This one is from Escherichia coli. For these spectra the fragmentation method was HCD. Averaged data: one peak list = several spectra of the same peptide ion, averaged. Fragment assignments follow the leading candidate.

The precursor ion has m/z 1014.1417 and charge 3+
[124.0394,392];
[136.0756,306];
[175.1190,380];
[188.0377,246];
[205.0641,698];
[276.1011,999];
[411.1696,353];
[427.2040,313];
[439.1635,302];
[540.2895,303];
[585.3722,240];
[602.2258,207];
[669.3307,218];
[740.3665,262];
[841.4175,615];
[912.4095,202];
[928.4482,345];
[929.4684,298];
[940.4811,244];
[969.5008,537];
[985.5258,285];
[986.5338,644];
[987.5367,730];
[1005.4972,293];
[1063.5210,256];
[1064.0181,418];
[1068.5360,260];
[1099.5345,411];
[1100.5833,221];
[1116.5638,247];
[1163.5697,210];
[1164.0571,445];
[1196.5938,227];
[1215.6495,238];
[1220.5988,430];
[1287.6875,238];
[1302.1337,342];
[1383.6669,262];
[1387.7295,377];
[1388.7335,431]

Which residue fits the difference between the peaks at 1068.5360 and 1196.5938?
It works out to 128.0578, which fits glutamine (Q) (residue mass 128.0586).

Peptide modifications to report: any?
Yes. To report: oxidation on M2.

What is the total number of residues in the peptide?
Residue count: 26.

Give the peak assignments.
136.0756 Imm-Y; 175.1190 y1; 205.0641 b2; 276.1011 b3; 411.1696 a4; 427.2040 y3; 439.1635 b4; 540.2895 y4; 602.2258 b5; 669.3307 y5; 740.3665 y6; 841.4175 y7; 940.4811 y8; 1063.5210 y18^2+; 1064.0181 y18^2+ isotope; 1068.5360 y9; 1163.5697 y20^2+; 1164.0571 y20^2+ isotope; 1196.5938 y10

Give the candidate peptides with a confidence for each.
GM[+15.9949]AYYIEAGTLTNEQWQQVTAELHDR (prob. 0.99)

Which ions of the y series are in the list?
y1, y3, y4, y5, y6, y7, y8, y9, y10, y18 and y20.

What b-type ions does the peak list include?
b2, b3, b4 and b5.

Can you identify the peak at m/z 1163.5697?
The peak at m/z 1163.5697 comes from y20^2+, that is, the last 20 residues (EAGTLTNEQWQQVTAELHDR), charge 2+.

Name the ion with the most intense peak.
You are looking at b3 at m/z 276.1011, which corresponds to the first 3 residues (GMA), charge 1+.